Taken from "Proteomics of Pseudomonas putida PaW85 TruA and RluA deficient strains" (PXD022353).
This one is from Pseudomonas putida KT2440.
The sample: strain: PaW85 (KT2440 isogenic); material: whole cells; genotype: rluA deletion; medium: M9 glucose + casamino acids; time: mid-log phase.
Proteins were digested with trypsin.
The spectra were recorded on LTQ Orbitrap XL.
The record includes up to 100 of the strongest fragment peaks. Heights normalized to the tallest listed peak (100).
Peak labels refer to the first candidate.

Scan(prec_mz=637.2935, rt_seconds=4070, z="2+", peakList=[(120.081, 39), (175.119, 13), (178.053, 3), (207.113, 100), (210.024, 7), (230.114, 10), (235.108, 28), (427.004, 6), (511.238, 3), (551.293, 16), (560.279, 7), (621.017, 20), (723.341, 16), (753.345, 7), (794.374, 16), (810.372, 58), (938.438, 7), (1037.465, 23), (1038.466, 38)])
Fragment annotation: 120.081 (imm F); 175.119 (y(1)); 207.113 (a(2)); 230.114 (int(TQ)); 235.108 (b(2)); 511.238 (y(10)-H2O²⁺); 551.293 (y(5)); 753.345 (y(7)); 810.372 (y(8)); 938.438 (y(9))
Proposed peptides:
* FSTQGSDGGYVR (firm, 99%)
PTMs: none
Formula: C54H80N16O20
Calculated monoisotopic mass: 1272.5735 Da
Error: -0.8 ppm
Cleavages seen: 6 of 11
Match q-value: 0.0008